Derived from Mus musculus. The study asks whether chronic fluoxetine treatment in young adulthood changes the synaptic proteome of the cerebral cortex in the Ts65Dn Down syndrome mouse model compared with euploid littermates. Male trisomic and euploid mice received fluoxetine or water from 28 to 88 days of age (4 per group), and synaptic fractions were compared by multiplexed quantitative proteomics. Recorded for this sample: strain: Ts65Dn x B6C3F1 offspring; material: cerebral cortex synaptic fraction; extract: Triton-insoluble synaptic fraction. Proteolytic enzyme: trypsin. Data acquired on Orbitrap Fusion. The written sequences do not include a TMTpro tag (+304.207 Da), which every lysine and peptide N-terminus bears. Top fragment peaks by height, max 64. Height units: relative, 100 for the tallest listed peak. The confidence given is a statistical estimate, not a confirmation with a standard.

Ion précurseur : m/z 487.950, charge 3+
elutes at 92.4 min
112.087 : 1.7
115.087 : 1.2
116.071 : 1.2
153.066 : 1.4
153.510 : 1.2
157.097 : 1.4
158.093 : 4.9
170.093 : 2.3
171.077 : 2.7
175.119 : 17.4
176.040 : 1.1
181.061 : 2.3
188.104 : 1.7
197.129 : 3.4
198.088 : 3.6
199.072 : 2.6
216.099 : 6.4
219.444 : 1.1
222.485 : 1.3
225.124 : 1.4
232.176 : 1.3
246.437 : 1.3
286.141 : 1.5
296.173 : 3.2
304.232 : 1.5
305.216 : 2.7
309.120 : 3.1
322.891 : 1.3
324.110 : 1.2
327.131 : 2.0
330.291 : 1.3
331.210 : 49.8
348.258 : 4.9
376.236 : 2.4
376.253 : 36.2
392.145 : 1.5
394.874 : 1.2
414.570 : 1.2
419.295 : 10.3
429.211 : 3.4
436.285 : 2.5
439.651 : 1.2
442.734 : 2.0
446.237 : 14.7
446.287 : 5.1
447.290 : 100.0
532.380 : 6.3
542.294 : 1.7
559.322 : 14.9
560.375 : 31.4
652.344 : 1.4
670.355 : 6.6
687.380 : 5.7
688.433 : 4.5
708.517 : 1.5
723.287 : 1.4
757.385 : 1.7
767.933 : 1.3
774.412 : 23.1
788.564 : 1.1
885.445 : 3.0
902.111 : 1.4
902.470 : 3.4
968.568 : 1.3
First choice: AAIQSQLDGVR (prob. 99%)
Calculated mass: 1460.8272 Da; Cleavages seen: 9 of 10; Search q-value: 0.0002; Protein: Exocyst complex component 3 (Exoc3, Q6KAR6); Protein positions: 59-69; Organism: Mus musculus; Observed mass: 1460.828 Da; Order taken from the database: G9-V10
Fragment ions:
112.087 : 1.7 imm R-NH3
115.087 : 1.2 unknown
116.071 : 1.2 unknown
153.066 : 1.4 unknown
153.510 : 1.2 unknown
157.097 : 1.4 GV internal
158.093 : 4.9 y1-NH3
170.093 : 2.3 unknown
171.077 : 2.7 unknown
175.119 : 17.4 y1
176.040 : 1.1 unknown
181.061 : 2.3 unknown
188.104 : 1.7 QS-CO internal
197.129 : 3.4 unknown
198.088 : 3.6 QS-H2O internal
199.072 : 2.6 unknown
216.099 : 6.4 QS internal
219.444 : 1.1 unknown
222.485 : 1.3 unknown
225.124 : 1.4 unknown
232.176 : 1.3 unknown
246.437 : 1.3 unknown
286.141 : 1.5 LDG internal
296.173 : 3.2 unknown
304.232 : 1.5 unknown
305.216 : 2.7 whole tag
309.120 : 3.1 unknown
322.891 : 1.3 unknown
324.110 : 1.2 unknown
327.131 : 2.0 unknown
330.291 : 1.3 unknown
331.210 : 49.8 y3
348.258 : 4.9 a1
376.236 : 2.4 unknown
376.253 : 36.2 b1
392.145 : 1.5 unknown
394.874 : 1.2 unknown
414.570 : 1.2 unknown
419.295 : 10.3 a2
429.211 : 3.4 y4-NH3
436.285 : 2.5 unknown
439.651 : 1.2 unknown
442.734 : 2.0 y8-H2O(2+)
446.237 : 14.7 y4
446.287 : 5.1 unknown
447.290 : 100.0 b2
532.380 : 6.3 a3
542.294 : 1.7 y5-NH3
559.322 : 14.9 y5
560.375 : 31.4 b3
652.344 : 1.4 unknown
670.355 : 6.6 y6-NH3
687.380 : 5.7 y6
688.433 : 4.5 b4
708.517 : 1.5 unknown
723.287 : 1.4 unknown
757.385 : 1.7 y7-NH3
767.933 : 1.3 unknown
774.412 : 23.1 y7
788.564 : 1.1 unknown
885.445 : 3.0 y8-NH3
902.111 : 1.4 unknown
902.470 : 3.4 y8
968.568 : 1.3 unknown